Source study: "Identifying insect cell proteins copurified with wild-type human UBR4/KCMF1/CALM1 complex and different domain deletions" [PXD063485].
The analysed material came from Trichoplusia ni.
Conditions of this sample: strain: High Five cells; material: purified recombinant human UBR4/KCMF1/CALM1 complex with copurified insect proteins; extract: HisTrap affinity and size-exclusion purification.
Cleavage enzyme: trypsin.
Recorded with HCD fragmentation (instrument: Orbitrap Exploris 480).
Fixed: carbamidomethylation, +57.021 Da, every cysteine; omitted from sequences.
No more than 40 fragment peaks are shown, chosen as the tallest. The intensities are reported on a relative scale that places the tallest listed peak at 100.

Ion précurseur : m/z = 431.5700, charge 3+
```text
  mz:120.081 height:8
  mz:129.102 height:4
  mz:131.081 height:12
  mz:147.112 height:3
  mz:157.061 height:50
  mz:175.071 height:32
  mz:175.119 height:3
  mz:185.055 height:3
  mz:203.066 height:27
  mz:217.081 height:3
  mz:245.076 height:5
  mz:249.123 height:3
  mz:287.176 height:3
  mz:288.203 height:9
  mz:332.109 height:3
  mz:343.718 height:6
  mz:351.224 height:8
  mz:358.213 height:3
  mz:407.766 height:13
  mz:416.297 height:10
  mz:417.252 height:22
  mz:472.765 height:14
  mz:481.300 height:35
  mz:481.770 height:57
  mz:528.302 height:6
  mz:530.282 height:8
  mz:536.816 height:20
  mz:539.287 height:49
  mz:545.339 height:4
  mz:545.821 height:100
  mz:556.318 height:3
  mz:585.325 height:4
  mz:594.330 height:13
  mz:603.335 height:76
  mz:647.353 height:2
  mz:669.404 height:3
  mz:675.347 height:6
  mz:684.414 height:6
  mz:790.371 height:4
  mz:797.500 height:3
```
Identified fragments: {"147.112": "y1 +K", "416.297": "y3 +IR", "545.339": "y4 +E", "351.224": "y5²⁺ +R", "407.766": "y6²⁺ +I", "481.300": "y7²⁺ +F", "545.821": "y8²⁺ +E", "603.335": "y9²⁺ +D", "203.066": "b2 +SD", "332.109": "b3 +E", "129.102": "y1-H2O", "684.414": "y5-NH3", "797.500": "y6-NH3", "536.816": "y8-H2O²⁺", "594.330": "y9-H2O²⁺", "185.055": "b2-H2O", "175.071": "a2", "217.081": "int(DE-CO)", "245.076": "int(DE)", "120.081": "F immonium"}
Hits:
  SDEFIREIRK | firm
Monoisotopic mass: 1291.6884 Da; Mass error: -0.2 ppm; Matched intensity: 58%; Bond coverage: 8 of 9; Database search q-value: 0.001; Organism: Trichoplusia ni